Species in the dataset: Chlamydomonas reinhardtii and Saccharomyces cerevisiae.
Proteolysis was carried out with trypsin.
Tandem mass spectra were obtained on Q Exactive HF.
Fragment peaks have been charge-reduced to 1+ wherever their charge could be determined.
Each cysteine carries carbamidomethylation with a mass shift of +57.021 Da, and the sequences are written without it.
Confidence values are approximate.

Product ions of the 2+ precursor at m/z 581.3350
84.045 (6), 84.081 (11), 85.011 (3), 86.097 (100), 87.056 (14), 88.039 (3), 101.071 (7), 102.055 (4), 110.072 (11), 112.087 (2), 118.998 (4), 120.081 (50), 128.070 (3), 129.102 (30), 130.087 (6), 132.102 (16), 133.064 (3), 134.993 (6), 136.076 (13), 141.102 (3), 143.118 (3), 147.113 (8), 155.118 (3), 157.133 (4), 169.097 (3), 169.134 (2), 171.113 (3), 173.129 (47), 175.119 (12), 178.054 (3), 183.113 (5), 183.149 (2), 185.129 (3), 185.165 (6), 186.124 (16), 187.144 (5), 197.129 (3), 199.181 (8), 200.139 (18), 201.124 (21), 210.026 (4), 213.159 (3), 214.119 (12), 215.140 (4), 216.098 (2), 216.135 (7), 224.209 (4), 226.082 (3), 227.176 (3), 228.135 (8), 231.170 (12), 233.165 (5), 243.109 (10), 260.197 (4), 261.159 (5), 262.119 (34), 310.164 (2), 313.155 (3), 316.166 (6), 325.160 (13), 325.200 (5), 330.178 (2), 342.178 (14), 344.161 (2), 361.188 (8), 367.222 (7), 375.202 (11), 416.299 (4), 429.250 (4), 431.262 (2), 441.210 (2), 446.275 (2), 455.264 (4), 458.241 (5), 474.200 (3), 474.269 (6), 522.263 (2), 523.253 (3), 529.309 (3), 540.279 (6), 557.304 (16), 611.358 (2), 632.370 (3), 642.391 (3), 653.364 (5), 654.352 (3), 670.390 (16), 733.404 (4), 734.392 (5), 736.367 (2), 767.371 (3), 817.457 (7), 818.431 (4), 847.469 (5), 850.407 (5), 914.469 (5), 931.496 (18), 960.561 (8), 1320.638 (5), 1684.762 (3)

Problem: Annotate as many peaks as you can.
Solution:
y1 132.102
y2 231.170
b2 216.135
b3 330.178
b5 557.304
b6 670.390
b7 817.457
b8 931.496
y2-H2O 213.159
y4-H2O 474.269
y9-NH3^2 529.309
b3-NH3 313.155
b4-NH3 441.210
b5-NH3 540.279
b6-NH3 653.364
b8-NH3 914.469
a6 642.391
int(NQV) 342.178
int(FNV) 361.188
int(IFN) 375.202
int(NQVI) 455.264
imm. Q-NH3 84.045
imm. K-NH3 84.081
imm. L/I 86.097
imm. N 87.056
imm. Q 101.071
imm. F 120.081

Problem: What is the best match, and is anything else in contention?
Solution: SKNQVIFNVL - firm